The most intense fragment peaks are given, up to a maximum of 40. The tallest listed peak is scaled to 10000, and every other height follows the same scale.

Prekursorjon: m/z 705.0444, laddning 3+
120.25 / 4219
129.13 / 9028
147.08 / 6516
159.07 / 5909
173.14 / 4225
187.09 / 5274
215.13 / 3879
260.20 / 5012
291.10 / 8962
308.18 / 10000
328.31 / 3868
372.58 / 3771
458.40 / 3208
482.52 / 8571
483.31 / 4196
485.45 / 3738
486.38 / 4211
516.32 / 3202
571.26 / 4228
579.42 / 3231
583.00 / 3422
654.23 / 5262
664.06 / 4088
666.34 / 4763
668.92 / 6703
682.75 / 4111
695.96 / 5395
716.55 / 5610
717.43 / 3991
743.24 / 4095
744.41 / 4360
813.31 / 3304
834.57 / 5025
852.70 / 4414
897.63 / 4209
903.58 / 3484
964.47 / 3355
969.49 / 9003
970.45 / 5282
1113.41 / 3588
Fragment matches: y1 = 147.08; y2 = 260.20; y4 = 516.32; y6 = 744.41; b5 = 571.26; b14++ = 743.24; a2 = 173.14; Imm-F = 120.25
Suggested sequence: TVQELLPASFGPEDLQKIQ
Estimated confidence: highly likely, 90%
Modifications: none; Mass error: +0.5 ppm; From protein: Cytidine deaminase (Cda, P56389); Observed mass: 2112.111 Da; Stretches of unproven order: T1-L5, L6-E13, Q16-K17

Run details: This one is from Mus musculus. Sample conditions: strain: C57BL/6; material: jejunum enterocytes. The peptides result from digestion with trypsin. Fragmentation | HCD. MS2 resolution: low (0.5 m/z tolerance).